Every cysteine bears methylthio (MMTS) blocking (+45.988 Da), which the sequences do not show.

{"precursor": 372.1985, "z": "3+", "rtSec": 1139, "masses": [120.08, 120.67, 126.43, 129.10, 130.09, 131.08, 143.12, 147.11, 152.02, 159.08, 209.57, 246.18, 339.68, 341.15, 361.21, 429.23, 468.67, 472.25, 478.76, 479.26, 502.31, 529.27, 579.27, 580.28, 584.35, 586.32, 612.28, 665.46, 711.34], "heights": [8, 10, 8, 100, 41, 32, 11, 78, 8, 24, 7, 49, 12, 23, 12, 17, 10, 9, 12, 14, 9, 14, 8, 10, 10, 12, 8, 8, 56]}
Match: GTVRDPQDVK - 99%
Modifications: none | Elemental formula: C46H79N15O17 | Monoisotopic mass: 1113.5778 Da | Backbone bonds with an ion: 6 of 9 | Protein match: NAD-dependent epimerase/dehydratase domain-containing protein (AXG93_3217s1380, A0A176VXW8) | Protein positions: 34-43 | Species: Marchantia polymorpha | Observed mass: 1113.574 Da | Order taken from the database: G1-T2, R4-D5, P6-Q7
Peak annotations: 147.11 [y1] | 246.18 [y2] | 361.21 [y3] | 586.32 [y5] | 429.23 [y7^2] | 478.76 [y8^2] | 159.08 [b2] | 529.27 [b5] | 129.10 [y1-H2O] | 130.09 [y1-NH3] | 131.08 [a2] | 341.15 [internal DPQ] | 472.25 [internal TVRD]

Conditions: The sample derives from Marchantia polymorpha. Digestion protease: trypsin. Recorded with HCD fragmentation (instrument: Orbitrap Exploris 480).